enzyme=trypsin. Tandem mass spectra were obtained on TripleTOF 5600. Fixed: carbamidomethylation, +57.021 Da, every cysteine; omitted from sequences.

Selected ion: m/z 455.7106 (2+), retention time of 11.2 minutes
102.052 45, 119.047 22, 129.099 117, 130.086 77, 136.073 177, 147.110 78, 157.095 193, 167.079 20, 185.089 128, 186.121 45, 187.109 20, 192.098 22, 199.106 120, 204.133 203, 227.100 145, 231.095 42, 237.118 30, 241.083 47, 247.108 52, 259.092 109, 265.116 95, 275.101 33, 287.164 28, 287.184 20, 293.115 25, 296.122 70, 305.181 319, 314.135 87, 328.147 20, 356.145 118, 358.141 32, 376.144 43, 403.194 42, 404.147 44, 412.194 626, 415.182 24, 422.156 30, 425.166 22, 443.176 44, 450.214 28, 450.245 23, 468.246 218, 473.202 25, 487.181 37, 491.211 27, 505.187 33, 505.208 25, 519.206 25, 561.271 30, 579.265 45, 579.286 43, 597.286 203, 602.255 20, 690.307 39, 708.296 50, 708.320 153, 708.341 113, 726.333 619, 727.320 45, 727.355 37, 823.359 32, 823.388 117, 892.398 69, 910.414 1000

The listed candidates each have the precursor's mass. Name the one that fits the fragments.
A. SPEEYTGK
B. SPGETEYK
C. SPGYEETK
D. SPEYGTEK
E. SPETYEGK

SPEEYTGK, option A.

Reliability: very high
Matched peaks: 130.086 -> y1-NH3+; 157.095 -> a2+; 167.079 -> b2-H2O+; 185.089 -> b2+; 187.109 -> y2-NH3+; 199.106 -> internal-PE-CO; 204.133 -> y2+; 227.100 -> internal-PE; 231.095 -> internal-EE-CO; 241.083 -> internal-EE-H2O; 247.108 -> internal-YT-H2O; 259.092 -> internal-EE; 265.116 -> internal-YT; 296.122 -> b3-H2O+; 305.181 -> y3+; 314.135 -> b3+; 356.145 -> internal-PEE; 403.194 -> y7-H2O++; 404.147 -> internal-EEY-H2O; 412.194 -> y7++; 415.182 -> a4+; 422.156 -> internal-EEY; 425.166 -> b4-H2O+; 443.176 -> b4+; 468.246 -> y4+; 519.206 -> internal-PEEY; 579.286 -> y5-H2O+; 597.286 -> y5+; 708.320 -> y6-H2O+; 726.333 -> y6+; 823.388 -> y7+; 910.414 -> precursor+